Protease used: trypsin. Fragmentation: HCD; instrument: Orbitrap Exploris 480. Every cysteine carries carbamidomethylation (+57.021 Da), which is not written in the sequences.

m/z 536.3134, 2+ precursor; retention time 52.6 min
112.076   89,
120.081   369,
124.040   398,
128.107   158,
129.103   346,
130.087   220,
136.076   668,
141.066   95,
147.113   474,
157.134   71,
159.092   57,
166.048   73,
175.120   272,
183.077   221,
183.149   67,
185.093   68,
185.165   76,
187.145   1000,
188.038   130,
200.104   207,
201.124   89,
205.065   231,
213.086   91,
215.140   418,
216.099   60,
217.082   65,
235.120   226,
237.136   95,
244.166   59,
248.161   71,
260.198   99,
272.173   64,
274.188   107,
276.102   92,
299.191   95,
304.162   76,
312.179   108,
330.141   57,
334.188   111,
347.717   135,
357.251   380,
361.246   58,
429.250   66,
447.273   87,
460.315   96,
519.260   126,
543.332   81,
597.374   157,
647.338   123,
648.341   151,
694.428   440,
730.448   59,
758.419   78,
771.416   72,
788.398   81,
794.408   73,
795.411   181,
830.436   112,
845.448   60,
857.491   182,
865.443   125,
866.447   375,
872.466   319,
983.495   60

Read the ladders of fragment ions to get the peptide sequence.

From precursor m/z 536.3134 and charge 2+, the neutral mass comes to 1070.612 Da.

The y series goes from the C-terminus, and its starting value is water plus a proton (19.018):
y1 147.113: +128.095 = K
y2 248.161: +101.048 = T
y3 361.246: +113.085 = L/I
y4 460.315: +99.069 = V
y5 597.374: +137.059 = H
y6 694.428: +97.054 = P
y7 857.491: +163.063 = Y
From the last y ion up to MH+: 214.13 = possibly L/I + T (order not shown)

Sequence with mass gaps: <gap 214.13>YPHVLTK. Each L may be isoleucine.

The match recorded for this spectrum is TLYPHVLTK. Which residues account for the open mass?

214.13: TL, 214.132 by calculation
Calculated mass 1070.612 Da; observed 1070.612 Da.

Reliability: 0.99
Peak annotations:
m/z 187.145: a2
m/z 136.076: Y immonium
m/z 147.113: y1
m/z 694.428: y6
m/z 215.140: b2
m/z 129.103: y1-H2O
m/z 130.087: y1-NH3
m/z 857.491: y7
m/z 597.374: y5
m/z 347.717: y6++
m/z 334.188: internal-PHV
m/z 460.315: y4
m/z 299.191: y5++
m/z 447.273: internal-PHVL
m/z 248.161: y2
m/z 429.250: y7++
m/z 361.246: y3
Likely also present: GM[Oxidation]AFTIEER, 2+, precursor 535.25. Ions: y1 175.120, b2 205.065, b3 276.102, y2 304.162, y5 647.338, y6 794.408, y7 865.443